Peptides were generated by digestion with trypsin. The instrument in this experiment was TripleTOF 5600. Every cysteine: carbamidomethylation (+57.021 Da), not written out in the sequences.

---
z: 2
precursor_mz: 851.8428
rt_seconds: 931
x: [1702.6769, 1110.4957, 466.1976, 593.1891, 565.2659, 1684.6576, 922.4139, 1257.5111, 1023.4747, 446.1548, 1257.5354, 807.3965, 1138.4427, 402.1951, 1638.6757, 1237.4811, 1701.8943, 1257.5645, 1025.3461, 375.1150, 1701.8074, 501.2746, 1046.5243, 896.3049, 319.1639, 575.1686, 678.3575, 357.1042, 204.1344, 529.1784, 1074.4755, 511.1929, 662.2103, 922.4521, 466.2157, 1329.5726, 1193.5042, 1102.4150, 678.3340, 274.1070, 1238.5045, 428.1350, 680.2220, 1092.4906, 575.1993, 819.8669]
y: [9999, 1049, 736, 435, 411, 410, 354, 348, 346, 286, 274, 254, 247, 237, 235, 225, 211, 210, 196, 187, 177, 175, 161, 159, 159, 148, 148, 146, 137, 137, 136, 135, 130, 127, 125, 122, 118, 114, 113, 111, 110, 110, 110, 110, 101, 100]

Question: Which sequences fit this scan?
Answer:
#1 DGSDAM(+15.99)STDELVM(+15.99)DGK: 99%

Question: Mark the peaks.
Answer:
y2 204.1344
internal SDA 274.1070
y3 319.1639
b4-H2O 357.1042
b4 375.1150
b5-H2O 428.1350
b5 446.1548
y4 466.1976
y5 565.2659
b6-H2O 575.1686
b6 593.1891
b7-H2O 662.2103
y6 678.3575
b7 680.2220
y7 807.3965
b9 896.3049
y8 922.4139
y9 1023.4747
b10 1025.3461
y10-H2O 1092.4906
y10 1110.4957
b11 1138.4427
b12 1237.4811
y11 1257.5354
p 1702.6769

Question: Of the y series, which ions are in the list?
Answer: y2, y3, y4, y5, y6, y7, y8, y9, y10 and y11.

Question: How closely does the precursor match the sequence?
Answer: The deviation from the calculated m/z of 851.8428 is +0.1 ppm.

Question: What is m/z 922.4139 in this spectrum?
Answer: mz=922.4139; ion=y8; description=the last 8 residues (DELVMDGK), charge 1+